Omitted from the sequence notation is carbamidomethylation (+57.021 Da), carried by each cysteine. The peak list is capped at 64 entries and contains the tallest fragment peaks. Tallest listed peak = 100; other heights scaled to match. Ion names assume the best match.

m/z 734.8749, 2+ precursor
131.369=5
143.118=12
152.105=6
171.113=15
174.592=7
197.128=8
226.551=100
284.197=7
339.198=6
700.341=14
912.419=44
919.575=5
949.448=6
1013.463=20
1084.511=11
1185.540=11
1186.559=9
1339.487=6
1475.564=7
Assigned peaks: 700.341 is y6 | 912.419 is y8 +PD | 1013.463 is y9 +T | 1084.511 is y10 +A | 171.113 is b2 +AV | 284.197 is b3 +L | 143.118 is a2
Possible peptides:
#1 AVLTATPDYAYGAR | 90%
Chemical formula: C66H101N17O21
Theoretical neutral mass: 1467.7358 Da
Share of listed intensity explained: 41%
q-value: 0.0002
Precursor neutral mass: 1467.735 Da

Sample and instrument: The sample was obtained from Fomitopsis pinicola. The digestion used trypsin. Instrument used: Orbitrap Exploris 480.